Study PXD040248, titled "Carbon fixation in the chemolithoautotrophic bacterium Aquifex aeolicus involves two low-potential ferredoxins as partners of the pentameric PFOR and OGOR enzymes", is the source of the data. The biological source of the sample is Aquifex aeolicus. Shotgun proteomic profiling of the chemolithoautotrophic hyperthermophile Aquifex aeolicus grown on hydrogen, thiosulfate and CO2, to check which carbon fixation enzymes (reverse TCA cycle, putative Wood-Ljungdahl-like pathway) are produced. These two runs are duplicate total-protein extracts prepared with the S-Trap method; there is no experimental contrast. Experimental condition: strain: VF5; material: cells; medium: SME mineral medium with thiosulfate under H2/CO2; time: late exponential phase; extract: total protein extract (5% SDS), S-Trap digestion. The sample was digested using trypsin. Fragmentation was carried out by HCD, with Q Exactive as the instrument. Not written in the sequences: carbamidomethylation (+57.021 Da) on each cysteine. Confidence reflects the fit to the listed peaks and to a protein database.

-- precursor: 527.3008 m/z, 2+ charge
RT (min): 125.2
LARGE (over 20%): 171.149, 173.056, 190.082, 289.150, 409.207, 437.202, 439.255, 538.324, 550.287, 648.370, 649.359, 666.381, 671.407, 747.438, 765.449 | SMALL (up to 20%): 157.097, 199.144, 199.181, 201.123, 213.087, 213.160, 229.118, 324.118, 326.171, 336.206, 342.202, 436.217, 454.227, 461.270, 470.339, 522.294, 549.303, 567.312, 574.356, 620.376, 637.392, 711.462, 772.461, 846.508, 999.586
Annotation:
m/z 190.082: y2 +GN
m/z 289.150: y3 +V
m/z 454.227: b4
m/z 567.312: b5 +L
m/z 666.381: b6 +V
m/z 765.449: b7 +V
m/z 173.056: y2-NH3
m/z 324.118: b3-NH3
m/z 436.217: b4-H2O
m/z 437.202: b4-NH3
m/z 549.303: b5-H2O
m/z 550.287: b5-NH3
m/z 648.370: b6-H2O
m/z 649.359: b6-NH3
m/z 747.438: b7-H2O
m/z 846.508: b8-H2O
m/z 157.097: internal VG
m/z 171.149: internal VV-CO
m/z 199.144: internal VV
m/z 201.123: internal DI-CO
m/z 213.087: internal PD
m/z 213.160: internal LV
m/z 229.118: internal DI
m/z 326.171: internal PDI
m/z 342.202: internal DIL
m/z 439.255: internal PDIL
m/z 538.324: internal PDILV
m/z 637.392: internal PDILVV
Likeliest peptide: QPDILVVVGN
P(correct): 0.99
Molecular formula: C47H80N12O15 | Calculated monoisotopic mass: 1052.5866 Da | Precursor mass error: +0.4 ppm | Share of listed intensity explained: 83% | Cleavages seen: 5 of 9 | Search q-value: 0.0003 | Precursor neutral mass: 1052.587 Da